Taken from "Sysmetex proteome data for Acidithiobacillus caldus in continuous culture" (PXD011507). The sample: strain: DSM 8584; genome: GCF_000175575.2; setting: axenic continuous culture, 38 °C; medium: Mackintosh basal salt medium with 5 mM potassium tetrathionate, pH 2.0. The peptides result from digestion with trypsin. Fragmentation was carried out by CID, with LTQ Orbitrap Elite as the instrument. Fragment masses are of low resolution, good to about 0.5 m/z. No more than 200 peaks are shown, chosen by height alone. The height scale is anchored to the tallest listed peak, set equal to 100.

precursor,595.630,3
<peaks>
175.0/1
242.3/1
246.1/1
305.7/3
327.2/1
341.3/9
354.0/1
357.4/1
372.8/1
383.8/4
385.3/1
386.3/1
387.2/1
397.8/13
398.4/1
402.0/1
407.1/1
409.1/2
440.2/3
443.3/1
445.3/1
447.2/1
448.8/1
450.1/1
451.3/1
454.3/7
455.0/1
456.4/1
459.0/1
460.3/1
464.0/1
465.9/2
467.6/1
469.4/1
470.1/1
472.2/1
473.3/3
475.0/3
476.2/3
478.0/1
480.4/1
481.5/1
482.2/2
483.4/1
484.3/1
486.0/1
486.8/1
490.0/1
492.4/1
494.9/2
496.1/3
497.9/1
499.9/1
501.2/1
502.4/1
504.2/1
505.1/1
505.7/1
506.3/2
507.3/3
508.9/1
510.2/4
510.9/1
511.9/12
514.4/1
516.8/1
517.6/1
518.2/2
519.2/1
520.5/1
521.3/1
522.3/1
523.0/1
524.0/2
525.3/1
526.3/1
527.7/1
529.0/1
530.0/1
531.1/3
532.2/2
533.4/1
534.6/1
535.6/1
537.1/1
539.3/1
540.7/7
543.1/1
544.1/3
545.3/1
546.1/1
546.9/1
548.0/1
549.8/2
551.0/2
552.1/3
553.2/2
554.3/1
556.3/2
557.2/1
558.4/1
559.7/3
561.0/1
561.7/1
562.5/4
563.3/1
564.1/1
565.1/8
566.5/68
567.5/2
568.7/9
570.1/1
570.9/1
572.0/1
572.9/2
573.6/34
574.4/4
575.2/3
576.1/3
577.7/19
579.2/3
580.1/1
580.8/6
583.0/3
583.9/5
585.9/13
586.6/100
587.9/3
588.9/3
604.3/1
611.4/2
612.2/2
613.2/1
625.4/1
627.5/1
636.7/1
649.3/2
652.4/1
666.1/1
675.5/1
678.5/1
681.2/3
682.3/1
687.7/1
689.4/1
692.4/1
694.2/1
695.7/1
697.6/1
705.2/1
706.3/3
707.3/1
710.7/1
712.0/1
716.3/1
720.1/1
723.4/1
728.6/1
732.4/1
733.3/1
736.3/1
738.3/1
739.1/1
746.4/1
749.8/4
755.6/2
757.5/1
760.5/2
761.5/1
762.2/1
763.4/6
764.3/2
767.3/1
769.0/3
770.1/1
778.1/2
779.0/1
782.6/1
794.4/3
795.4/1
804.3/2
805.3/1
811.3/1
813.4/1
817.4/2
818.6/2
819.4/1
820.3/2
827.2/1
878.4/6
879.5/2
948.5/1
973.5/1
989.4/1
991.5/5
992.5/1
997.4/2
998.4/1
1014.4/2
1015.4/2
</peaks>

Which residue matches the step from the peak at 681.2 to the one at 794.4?
The spacing comes out at 113.2. That corresponds to leucine or isoleucine (L/I), residue mass 113.1.

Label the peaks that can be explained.
305.7 [b6 2+]; 341.3 [b7 2+]; 397.8 [b8 2+]; 482.2 [b4]; 483.4 [b4 isotope]; 511.9 [b10 2+]; 562.5 [y6]; 563.3 [y6 isotope]; 568.7 [b12 2+]; 681.2 [b7]; 682.3 [b7 isotope]; 706.3 [y8]; 707.3 [y8 isotope]; 763.4 [y9]; 764.3 [y9 isotope]; 794.4 [b8]; 795.4 [b8 isotope]; 878.4 [y10]; 879.5 [y10 isotope]; 991.5 [y11]; 992.5 [y11 isotope]

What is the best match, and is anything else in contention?
RMGHAGAIIDGGSGSAAEK, probability 99%

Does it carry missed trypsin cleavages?
Number missed: 1, directly after R1.

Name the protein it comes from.
Succinate--CoA ligase [ADP-forming] subunit alpha (sucD, A0A1E7YTK5), residues 244 to 262.